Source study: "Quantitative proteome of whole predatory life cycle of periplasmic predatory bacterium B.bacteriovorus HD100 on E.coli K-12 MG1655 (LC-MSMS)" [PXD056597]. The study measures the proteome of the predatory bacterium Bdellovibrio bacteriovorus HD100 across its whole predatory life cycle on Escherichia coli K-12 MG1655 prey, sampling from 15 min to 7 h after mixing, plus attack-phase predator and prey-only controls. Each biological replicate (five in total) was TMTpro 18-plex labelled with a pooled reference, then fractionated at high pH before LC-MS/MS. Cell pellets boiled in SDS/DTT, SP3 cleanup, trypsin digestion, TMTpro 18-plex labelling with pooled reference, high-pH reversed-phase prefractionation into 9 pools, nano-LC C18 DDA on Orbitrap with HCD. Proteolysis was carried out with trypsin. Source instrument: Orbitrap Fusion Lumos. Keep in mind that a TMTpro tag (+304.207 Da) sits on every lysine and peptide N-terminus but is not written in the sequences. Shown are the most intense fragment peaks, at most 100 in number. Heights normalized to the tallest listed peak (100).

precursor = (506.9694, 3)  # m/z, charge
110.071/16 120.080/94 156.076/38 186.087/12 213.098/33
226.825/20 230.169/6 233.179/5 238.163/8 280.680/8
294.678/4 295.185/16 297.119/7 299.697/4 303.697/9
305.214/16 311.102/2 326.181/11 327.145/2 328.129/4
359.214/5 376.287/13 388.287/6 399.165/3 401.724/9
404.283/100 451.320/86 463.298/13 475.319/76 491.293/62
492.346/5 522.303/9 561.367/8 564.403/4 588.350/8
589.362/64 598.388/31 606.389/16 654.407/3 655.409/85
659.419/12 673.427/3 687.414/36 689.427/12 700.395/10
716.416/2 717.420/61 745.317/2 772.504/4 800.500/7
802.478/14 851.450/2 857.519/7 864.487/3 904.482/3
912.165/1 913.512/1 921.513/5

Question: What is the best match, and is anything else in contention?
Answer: {"VANQFGFK": "confident"}

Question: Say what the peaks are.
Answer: 120.08 imm. F; 186.09 int. AN; 299.70 y2++; 305.21 whole tag; 376.29 a1; 404.28 b1; 451.32 y1; 475.32 b2; 561.37 a3; 589.36 b3; 598.39 y2; 655.41 y3; 689.43 a4; 700.40 b4-NH3; 717.42 b4; 802.48 y4; 864.49 b5; 904.48 b6-NH3; 913.51 y5-NH3; 921.51 b6

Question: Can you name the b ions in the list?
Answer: b1, b2, b3, b4, b5 and b6.

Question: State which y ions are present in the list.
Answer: y1, y2, y3 and y4.